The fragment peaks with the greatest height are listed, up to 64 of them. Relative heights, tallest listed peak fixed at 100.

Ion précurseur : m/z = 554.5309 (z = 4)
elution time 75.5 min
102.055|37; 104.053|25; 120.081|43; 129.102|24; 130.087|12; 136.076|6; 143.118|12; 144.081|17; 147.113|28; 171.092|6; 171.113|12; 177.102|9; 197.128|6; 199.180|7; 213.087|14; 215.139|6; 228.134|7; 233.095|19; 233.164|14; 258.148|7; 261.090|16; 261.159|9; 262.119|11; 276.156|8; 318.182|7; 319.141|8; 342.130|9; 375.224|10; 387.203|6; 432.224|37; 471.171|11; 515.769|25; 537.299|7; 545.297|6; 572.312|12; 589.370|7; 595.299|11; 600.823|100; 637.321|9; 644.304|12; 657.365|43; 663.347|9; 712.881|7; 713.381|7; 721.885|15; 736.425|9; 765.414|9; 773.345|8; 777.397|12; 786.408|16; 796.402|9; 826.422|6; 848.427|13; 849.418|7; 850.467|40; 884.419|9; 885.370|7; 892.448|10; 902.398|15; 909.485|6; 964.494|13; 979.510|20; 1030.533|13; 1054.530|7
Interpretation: IGFNPDEEIGLGAHKFDVEK, probability 99%
Mass error: -0.5 ppm; Share of listed intensity explained: 65%; Bond coverage: 14 of 19; From protein: Peptidase T (pepT, A0A412YI18); Location: 168-187; Observed mass: 2214.094 Da; Order taken from the database: I1-G2, P5-D6, G12-H14, F16-D17
Peak labels: immonium E 102.055; immonium F 120.081; y1-H2O 129.102; y1-NH3 130.087; a2 143.118; y1 147.113; b2 171.113; int PD 213.087; int GLG 228.134; y2-H2O 258.148; int FN 262.119; y2 276.156; b3 318.182; int GFN 319.141; int PDE 342.130; y3 375.224; b4 432.224; int PDEE 471.171; y9 2+ 515.769; y10 2+ 572.312; y16 3+ 595.299; y11 2+ 600.823; y5 637.321; b6 644.304; y12 2+ 657.365; y13-H2O 2+ 712.881; y13-H2O 2+ 13C 713.381; y13 2+ 721.885; y6 765.414; b7 773.345; y14-H2O 2+ 777.397; y14 2+ 786.408; b8-NH3 885.370; y16 2+ 892.448; y9 1030.533

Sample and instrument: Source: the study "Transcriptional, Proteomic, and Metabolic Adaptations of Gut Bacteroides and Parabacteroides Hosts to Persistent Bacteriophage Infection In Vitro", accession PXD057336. Proteolytic enzyme: trypsin. Fragmentation: HCD; instrument: Orbitrap Exploris 480.